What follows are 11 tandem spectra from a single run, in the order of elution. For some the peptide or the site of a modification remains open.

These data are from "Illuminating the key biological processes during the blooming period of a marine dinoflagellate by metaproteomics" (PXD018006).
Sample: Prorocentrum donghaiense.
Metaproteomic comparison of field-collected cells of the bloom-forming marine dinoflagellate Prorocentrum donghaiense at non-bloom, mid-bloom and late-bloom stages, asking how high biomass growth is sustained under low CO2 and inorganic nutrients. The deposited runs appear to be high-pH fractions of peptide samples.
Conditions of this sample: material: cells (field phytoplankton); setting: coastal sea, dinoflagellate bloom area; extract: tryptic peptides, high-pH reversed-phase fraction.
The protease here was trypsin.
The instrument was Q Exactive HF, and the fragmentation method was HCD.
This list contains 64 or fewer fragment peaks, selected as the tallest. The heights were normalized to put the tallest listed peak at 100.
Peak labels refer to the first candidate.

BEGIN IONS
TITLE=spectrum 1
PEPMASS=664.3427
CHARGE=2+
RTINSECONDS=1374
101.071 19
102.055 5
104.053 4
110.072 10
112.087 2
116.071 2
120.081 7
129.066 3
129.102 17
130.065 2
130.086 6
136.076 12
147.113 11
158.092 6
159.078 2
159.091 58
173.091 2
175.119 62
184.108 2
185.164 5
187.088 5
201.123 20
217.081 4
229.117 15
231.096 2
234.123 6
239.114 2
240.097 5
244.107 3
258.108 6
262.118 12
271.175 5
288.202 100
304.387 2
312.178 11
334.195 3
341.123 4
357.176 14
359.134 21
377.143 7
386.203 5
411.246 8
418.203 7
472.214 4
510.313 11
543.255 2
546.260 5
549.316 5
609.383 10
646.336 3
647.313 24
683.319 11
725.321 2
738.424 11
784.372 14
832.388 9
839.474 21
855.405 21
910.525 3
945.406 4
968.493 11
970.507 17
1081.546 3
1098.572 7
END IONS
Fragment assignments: y1 +R at 175.119 | y2 +H at 312.178 | y3 +V at 411.246 | y4 +V at 510.313 | y5 +V at 609.383 | y6 +E at 738.424 | y7 +T at 839.474 | y8 +M at 970.507 | y9 +Q at 1098.572 | b2 +VE at 229.117 | b3 +Q at 357.176 | y1-NH3 at 158.092 | y9-NH3 at 1081.546 | a2 at 201.123 | immonium Q at 101.071 | immonium E at 102.055 | immonium M at 104.053 | immonium H at 110.072 | immonium R-NH3 at 112.087
Peptide: VEQMTEVVVHR as its M+1 isotope
Posterior probability: 0.99

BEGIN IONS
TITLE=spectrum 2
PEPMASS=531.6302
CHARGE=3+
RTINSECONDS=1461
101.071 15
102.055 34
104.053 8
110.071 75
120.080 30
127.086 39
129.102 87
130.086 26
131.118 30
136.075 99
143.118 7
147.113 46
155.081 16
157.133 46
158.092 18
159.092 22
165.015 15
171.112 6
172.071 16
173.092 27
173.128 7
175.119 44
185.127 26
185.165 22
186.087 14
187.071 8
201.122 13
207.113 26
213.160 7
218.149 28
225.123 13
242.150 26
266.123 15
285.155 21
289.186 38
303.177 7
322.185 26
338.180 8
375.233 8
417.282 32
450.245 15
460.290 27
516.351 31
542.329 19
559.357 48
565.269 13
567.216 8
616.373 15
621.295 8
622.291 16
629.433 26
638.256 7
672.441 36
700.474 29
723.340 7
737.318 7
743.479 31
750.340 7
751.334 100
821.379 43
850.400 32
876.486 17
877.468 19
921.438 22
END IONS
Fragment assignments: y1 +K at 147.113 | y2 +A at 218.149 | y3 +A at 289.186 | y4 +K[+43.0058] at 460.290 | y5 +V at 559.357 | y6 +I at 672.441 | y7 +A at 743.479 | b2 +LA at 185.127 | b3 +H at 322.185 | b4 +Q at 450.245 | b5 +D at 565.269 | b6 +G at 622.291 | b7 +E at 751.334 | b8 +V at 850.400 | b9 +A at 921.438 | y1-H2O at 129.102 | y1-NH3 at 130.086 | y2-NH3 at 201.122 | y5-NH3 at 542.329 | a2 at 157.133 | a7 at 723.340 | VA-CO internal at 143.118 | VA internal at 171.112 | IV-CO internal at 185.165 | GE internal at 187.071 | IV internal at 213.160 | HQ internal at 266.123 | immonium Q at 101.071 | immonium E at 102.055 | immonium H at 110.071
Peptide: LAHQDGEVAIVK[+43.0058]AAK
Posterior probability: 0.90

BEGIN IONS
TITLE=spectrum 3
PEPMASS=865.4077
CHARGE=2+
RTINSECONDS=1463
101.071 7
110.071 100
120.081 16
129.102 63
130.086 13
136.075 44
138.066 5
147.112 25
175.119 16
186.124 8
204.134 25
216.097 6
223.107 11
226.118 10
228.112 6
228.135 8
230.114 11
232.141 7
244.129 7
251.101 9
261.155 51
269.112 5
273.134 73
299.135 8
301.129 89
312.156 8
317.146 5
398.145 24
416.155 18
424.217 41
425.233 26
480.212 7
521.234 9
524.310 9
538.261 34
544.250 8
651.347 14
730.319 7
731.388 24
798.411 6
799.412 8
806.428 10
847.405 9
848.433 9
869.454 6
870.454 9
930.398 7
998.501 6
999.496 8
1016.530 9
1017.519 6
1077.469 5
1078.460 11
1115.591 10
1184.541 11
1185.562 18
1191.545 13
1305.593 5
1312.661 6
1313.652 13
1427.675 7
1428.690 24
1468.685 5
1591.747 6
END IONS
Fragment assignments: y1 +K at 147.112 | y2 +G at 204.134 | y3 +G at 261.155 | y4 +Y at 424.217 | y5 +N at 538.261 | y6 +I at 651.347 | y7 +F at 798.411 | y8 +A at 869.454 | y9 +E at 998.501 | y12 +KGE at 1312.661 | y13 +D at 1427.675 | b2 +HY at 301.129 | b3 +D at 416.155 | b4 +K at 544.250 | b6 +GE at 730.319 | b8 +EA at 930.398 | b9 +F at 1077.469 | y1-H2O at 129.102 | y1-NH3 at 130.086 | y2-H2O at 186.124 | y3-NH3 at 244.129 | y5-NH3 at 521.234 | b3-H2O at 398.145 | a2 at 273.134 | IN internal at 228.135 | immonium H at 110.071 | immonium F at 120.081 | immonium Y at 136.075 | y7 M+1 at 799.412 | y8 M+1 at 870.454 | y9 M+1 at 999.496 | y13 M+1 at 1428.690
Peptide: HYDKGEEAFINYGGK as its M+2 isotope
Posterior probability: 0.99

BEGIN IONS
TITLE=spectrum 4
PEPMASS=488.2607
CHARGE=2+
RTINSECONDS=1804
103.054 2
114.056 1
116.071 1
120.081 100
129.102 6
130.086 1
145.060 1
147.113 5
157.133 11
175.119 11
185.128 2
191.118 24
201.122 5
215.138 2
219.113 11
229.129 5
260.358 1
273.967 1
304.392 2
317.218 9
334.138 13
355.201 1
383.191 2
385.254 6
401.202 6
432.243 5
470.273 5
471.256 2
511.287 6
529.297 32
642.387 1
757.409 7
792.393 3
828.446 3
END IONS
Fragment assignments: y1 +K at 147.113 | y3 +GL at 317.218 | y4 +N[+0.9840] at 432.243 | y5 +P at 529.297 | y6 +I at 642.387 | y7 +D at 757.409 | y8 +A at 828.446 | b2 +FA at 219.113 | b3 +D at 334.138 | y1-H2O at 129.102 | y1-NH3 at 130.086 | a2 at 191.118 | IPN[+0.9840]G internal at 383.191 | immonium F at 120.081
Peptide: FADIPN[+0.9840]GLK
Posterior probability: 0.99

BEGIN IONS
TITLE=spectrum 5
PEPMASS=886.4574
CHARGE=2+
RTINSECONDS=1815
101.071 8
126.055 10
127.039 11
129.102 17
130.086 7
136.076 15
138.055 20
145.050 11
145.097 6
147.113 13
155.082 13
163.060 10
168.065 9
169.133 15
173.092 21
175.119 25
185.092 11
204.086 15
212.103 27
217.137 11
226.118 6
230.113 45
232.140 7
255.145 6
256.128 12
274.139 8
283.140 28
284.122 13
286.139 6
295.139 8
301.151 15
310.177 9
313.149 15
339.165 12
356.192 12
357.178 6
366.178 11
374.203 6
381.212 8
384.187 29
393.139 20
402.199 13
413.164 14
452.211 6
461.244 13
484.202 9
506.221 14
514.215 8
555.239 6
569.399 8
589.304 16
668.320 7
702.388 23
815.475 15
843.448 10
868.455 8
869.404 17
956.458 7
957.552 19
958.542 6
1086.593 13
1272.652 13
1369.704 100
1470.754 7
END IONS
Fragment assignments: y1 +R at 175.119 | y2 +G at 232.140 | y4 +TQ at 461.244 | y5 +Q at 589.304 | y6 +L at 702.388 | y7 +L at 815.475 | y9 +AA at 957.552 | y10 +E at 1086.593 | y12 +GE at 1272.652 | y13 +P at 1369.704 | y14 +T at 1470.754 | b3 +GAT at 230.113 | b4 +A at 301.151 | b5 +T at 402.199 | b3-H2O at 212.103 | b4-H2O at 283.140 | b5-H2O at 384.187 | a2 at 101.071 | a5 at 374.203 | AT-CO internal at 145.097 | PG internal at 155.082 | AT internal at 173.092 | TPG internal at 256.128 | TAT internal at 274.139 | PGE internal at 284.122 | PGEE internal at 413.164 | PGEEA internal at 484.202 | PGEEAA internal at 555.239
Peptide: GATATPGEEAALLQTQGR as its M+1 isotope
Posterior probability: 0.99

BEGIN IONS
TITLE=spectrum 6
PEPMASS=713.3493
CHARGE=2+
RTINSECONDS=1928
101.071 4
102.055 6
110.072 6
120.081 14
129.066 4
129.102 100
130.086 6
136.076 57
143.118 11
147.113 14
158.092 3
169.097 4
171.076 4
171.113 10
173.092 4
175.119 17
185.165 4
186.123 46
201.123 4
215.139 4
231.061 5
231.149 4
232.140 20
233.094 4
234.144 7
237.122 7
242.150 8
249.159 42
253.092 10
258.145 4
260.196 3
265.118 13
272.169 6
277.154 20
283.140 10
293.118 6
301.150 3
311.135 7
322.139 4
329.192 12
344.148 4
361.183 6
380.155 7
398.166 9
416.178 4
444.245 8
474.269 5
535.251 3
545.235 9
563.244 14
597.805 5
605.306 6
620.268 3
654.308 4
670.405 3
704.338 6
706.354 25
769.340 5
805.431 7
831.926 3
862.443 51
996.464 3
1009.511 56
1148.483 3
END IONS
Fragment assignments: y1 +R at 175.119 | y2 +G at 232.140 | y3 +E at 361.183 | y4 +I at 474.269 | y5 +M at 605.306 | y6 +T at 706.354 | y7 +V at 805.431 | y8 +G at 862.443 | y9 +F at 1009.511 | b2 +DD at 231.061 | b4 +GK at 416.178 | b5 +F at 563.244 | b6 +G at 620.268 | y1-NH3 at 158.092 | b4-H2O at 398.166 | b5-H2O at 545.235 | a5 at 535.251 | precursor-NH3 2+ at 704.338 | GVT internal at 258.145 | DGK internal at 301.150 | immonium E at 102.055 | immonium F at 120.081
Peptide: DDGKFGVTMIEGR as its M+1 isotope
Posterior probability: 0.99

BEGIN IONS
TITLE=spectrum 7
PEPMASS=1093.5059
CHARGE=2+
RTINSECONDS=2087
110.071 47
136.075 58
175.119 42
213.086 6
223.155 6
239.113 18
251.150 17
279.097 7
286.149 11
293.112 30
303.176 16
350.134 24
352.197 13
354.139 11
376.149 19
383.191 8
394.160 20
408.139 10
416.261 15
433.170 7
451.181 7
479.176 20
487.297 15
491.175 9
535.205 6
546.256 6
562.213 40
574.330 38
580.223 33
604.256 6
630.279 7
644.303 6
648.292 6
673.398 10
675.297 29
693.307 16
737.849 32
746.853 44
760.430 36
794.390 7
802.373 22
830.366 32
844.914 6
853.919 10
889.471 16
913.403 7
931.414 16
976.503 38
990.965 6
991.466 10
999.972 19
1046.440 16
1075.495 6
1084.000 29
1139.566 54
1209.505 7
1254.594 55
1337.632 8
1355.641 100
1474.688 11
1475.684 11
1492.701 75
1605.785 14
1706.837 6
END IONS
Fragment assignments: y1 +R at 175.119 | y2 +Q at 303.176 | y3 +L at 416.261 | y4 +A at 487.297 | y5 +S at 574.330 | y6 +V at 673.398 | y7 +S at 760.430 | y8 +E at 889.471 | y9 +S at 976.503 | y10 +Y at 1139.566 | y11 +D at 1254.594 | y12 +T at 1355.641 | y13 +H at 1492.701 | y13 2+ at 746.853 | y14 +L at 1605.785 | y15 +T at 1706.837 | y15 2+ at 853.919 | y17 2+ +YE at 999.972 | b3 +ADY at 350.134 | b4 +E at 479.176 | b5 +T at 580.223 | b6 +L at 693.307 | b7 +H at 830.366 | b8 +T at 931.414 | b9 +D at 1046.440 | b10 +Y at 1209.505 | y2-NH3 at 286.149 | y12-H2O at 1337.632 | y13-H2O at 1474.688 | y13-NH3 at 1475.684 | y13-H2O 2+ at 737.849 | y14-H2O 2+ at 794.390 | y15-H2O 2+ at 844.914 | y17-H2O 2+ at 990.965 | y17-NH3 2+ at 991.466 | b5-H2O at 562.213 | b6-H2O at 675.297 | b8-H2O at 913.403 | a4 at 451.181 | a7 at 802.373 | precursor-H2O 2+ at 1084.000 | LH-CO internal at 223.155 | HT internal at 239.113 | LH internal at 251.150 | DY internal at 279.097 | YE internal at 293.112 | TLH internal at 352.197 | HTD internal at 354.139 | YET-H2O internal at 376.149 | YET internal at 394.160 | DYE internal at 408.139 | immonium H at 110.071 | immonium Y at 136.075
Peptide: ADYETLHTDYSESVSALQR as its M+1 isotope
Posterior probability: 0.99

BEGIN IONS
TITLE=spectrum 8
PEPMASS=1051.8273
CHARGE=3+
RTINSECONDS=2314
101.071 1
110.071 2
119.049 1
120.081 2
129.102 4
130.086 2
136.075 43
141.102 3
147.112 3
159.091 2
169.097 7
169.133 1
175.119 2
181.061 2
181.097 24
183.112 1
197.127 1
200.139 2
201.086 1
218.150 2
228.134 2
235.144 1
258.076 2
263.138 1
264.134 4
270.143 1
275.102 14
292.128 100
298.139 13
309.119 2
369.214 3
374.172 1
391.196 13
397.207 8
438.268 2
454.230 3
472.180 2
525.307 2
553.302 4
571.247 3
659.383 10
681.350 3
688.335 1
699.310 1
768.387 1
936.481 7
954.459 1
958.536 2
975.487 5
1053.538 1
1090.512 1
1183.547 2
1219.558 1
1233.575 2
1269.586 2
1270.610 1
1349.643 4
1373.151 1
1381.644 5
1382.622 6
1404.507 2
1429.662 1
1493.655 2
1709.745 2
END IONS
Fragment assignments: y1 +K at 147.112 | y2 +A at 218.150 | y6 at 659.383 | y9 +NSD at 975.487 | y10 +D at 1090.512 | y13 +QQM[+15.9949] at 1493.655 | y15 +TD at 1709.745 | y21 2+ at 1183.547 | y25 2+ at 1381.644 | b2 +YQ at 292.128 | b3 +V at 391.196 | b6 +PAE at 688.335 | y1-H2O at 129.102 | y1-NH3 at 130.086 | y2-H2O at 200.139 | y13-CH4SO at 1429.662 | y25-CH4SO 2+ at 1349.643 | b2-NH3 at 275.102 | b3-NH3 at 374.172 | b10-H2O at 1053.538 | a2 at 264.134 | PA-CO internal at 141.102 | PA internal at 169.097 | VP-CO internal at 169.133 | VP internal at 197.127 | AE internal at 201.086 | QV internal at 228.134 | PAE internal at 298.139 | VPAE internal at 397.207 | PAEVG internal at 454.230 | PAEVGV internal at 553.302 | immonium Q at 101.071 | immonium Y at 136.075 | immonium W at 159.091
Peptide: YQVPAEVGVQSWVTDQQM[+15.9949]DNSDGRVEAK as its M+1 isotope
Posterior probability: 0.90

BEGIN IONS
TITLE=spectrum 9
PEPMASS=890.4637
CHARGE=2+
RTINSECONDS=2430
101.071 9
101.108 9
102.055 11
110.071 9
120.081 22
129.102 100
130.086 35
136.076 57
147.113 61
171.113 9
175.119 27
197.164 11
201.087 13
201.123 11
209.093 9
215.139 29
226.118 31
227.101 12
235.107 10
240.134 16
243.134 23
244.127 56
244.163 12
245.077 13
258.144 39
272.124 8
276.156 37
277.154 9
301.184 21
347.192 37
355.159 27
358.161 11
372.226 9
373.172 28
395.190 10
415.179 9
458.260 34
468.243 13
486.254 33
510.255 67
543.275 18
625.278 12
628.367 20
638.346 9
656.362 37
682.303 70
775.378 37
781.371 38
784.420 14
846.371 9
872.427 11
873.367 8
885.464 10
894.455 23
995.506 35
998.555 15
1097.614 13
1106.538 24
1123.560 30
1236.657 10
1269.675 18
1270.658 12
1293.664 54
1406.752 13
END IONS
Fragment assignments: y1 +K at 147.113 | y2 +E at 276.156 | y3 +A at 347.192 | y4 +Y at 510.255 | y5 +D at 625.278 | y6 +G at 682.303 | y7 +V at 781.371 | y8 +L at 894.455 | y9 +T at 995.506 | y10 +Q at 1123.560 | y11 +I at 1236.657 | y12 +G at 1293.664 | y13 +I at 1406.752 | b2 +KD at 244.127 | b3 +E at 373.172 | b4 +I at 486.254 | b5 +G at 543.275 | b6 +I at 656.362 | b7 +Q at 784.420 | b8 +T at 885.464 | b9 +L at 998.555 | b10 +V at 1097.614 | b12 +GD at 1269.675 | y1-H2O at 129.102 | y1-NH3 at 130.086 | y2-H2O at 258.144 | y10-NH3 at 1106.538 | b2-H2O at 226.118 | b2-NH3 at 227.101 | b3-H2O at 355.159 | b4-H2O at 468.243 | b6-H2O at 638.346 | a1 at 101.108 | a4 at 458.260 | a6 at 628.367 | IG internal at 171.113 | AE internal at 201.087 | TL internal at 215.139 | YA internal at 235.107 | EI internal at 243.134 | DE internal at 245.077 | VGD internal at 272.124 | DEI internal at 358.161 | DEIG internal at 415.179 | immonium Q at 101.071 | immonium E at 102.055 | immonium Y at 136.076
Peptide: KDEIGIQTLVGDYAEK as its M+1 isotope
Posterior probability: 0.99

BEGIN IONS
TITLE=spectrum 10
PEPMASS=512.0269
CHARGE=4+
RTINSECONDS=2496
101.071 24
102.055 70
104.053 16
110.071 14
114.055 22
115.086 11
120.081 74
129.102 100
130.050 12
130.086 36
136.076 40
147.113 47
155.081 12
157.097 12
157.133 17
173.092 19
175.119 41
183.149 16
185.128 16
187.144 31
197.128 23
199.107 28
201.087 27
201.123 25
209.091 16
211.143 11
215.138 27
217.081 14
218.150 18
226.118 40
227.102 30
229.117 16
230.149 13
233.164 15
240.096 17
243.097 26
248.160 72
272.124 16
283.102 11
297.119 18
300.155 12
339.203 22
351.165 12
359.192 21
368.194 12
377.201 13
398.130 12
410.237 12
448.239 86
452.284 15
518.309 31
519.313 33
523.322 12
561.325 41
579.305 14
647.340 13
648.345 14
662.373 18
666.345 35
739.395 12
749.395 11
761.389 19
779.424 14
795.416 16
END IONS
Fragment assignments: y1 +K at 147.113 | y2 +T at 248.160 | y3 +E at 377.201 | y4 +A at 448.239 | y5 +L at 561.325 | y6 +T at 662.373 | y14 2+ at 761.389 | b2 +LP at 211.143 | b3 +Q at 339.203 | b4 +L at 452.284 | b5 +A at 523.322 | b7 +SE at 739.395 | y1-H2O at 129.102 | y1-NH3 at 130.086 | y2-H2O at 230.149 | y3-H2O at 359.192 | b12-H2O 2+ at 647.340 | a2 at 183.149 | PQLA internal at 410.237 | immonium Q at 101.071 | immonium E at 102.055
Peptide: LPQLASELKDSEATLAETK as its M+1 isotope
Posterior probability: 0.99

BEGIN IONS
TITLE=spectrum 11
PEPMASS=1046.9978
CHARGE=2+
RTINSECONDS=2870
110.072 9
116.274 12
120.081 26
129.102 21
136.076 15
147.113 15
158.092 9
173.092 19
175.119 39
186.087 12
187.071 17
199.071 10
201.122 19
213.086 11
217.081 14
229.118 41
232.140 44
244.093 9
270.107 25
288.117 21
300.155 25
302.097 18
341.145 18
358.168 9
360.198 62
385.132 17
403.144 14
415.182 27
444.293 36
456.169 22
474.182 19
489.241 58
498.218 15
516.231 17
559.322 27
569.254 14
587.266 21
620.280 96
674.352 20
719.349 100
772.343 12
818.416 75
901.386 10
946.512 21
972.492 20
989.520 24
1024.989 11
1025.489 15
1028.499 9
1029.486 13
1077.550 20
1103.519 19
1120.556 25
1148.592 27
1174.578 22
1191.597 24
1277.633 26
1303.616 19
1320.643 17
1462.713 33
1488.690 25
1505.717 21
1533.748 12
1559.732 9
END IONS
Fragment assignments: y1 +R at 175.119 | y2 +G at 232.140 | y3 +Q at 360.198 | y4 +E at 489.241 | y5 +M at 620.280 | y6 +V at 719.349 | y7 +V at 818.416 | b2 +LD at 229.118 | b3 +A at 300.155 | b4 +D at 415.182 | b5 +T at 516.231 | b6 +A at 587.266 | b8 +GQ at 772.343 | y1-NH3 at 158.092 | b5-H2O at 498.218 | b6-H2O at 569.254 | a2 at 201.122 | TA internal at 173.092 | GQ internal at 186.087 | DA internal at 187.071 | DT-H2O internal at 199.071 | DT internal at 217.081 | ADT-H2O internal at 270.107 | ADT internal at 288.117 | DAD internal at 302.097 | DADT internal at 403.144
Peptide: LDADTAGQE[+14.0157]AM[+15.9949]K[+14.0157]VVMEQGR
Posterior probability: 0.65
Close rivals: something unlisted (prob. 0.35)